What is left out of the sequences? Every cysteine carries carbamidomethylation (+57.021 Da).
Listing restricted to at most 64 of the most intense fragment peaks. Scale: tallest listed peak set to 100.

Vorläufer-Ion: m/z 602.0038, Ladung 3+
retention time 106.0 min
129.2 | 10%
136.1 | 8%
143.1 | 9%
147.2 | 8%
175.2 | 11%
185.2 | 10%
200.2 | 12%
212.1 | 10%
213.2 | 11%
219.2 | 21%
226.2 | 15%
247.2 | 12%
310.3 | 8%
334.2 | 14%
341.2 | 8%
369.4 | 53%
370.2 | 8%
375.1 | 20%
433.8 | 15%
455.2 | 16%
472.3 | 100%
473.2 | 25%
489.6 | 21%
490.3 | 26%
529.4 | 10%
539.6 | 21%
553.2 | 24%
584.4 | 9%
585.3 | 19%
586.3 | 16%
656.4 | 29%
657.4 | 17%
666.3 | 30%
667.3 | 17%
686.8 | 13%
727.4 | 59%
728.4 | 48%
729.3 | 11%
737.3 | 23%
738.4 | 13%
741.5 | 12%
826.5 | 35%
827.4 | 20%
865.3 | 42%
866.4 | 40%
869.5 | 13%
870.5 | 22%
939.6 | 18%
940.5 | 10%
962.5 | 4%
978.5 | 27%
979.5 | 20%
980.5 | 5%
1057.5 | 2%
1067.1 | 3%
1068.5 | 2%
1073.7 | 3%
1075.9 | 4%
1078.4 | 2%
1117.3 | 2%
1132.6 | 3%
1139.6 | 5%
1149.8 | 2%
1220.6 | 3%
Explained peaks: 147.2 (y1); 226.2 (b2); 369.4 (b7++); 375.1 (y3); 455.2 (y4-NH3); 472.3 (y4); 473.2 (y4 iso1); 489.6 (b9++); 539.6 (b10++); 553.2 (b5); 585.3 (y5); 656.4 (y6); 666.3 (b6); 667.3 (b6 iso1); 727.4 (y7); 737.3 (b7); 738.4 (b7 iso1); 741.5 (y14++); 826.5 (y8); 827.4 (y8 iso1); 865.3 (b8); 939.6 (y9); 940.5 (y9 iso1); 978.5 (b9); 979.5 (b9 iso1)
Sequence: PQPTELAQLVAALPNNK
Estimated confidence: high, 99%
Chemical formula: C80H134N22O25; Mass error: +0.3 ppm; Explained intensity: 61%; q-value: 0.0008; Protein's organism: Danio rerio; Peptide ends: one end was not made by the enzyme; Stretches of unproven order: P1-Q2, T4-E5

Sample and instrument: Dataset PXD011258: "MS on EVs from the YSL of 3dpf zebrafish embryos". Material from Danio rerio was analysed. Sample details: material: extracellular vesicles. Peptides were produced with trypsin as the protease. Instrument: LTQ Orbitrap, HCD. MS2 resolution: low (0.5 m/z tolerance).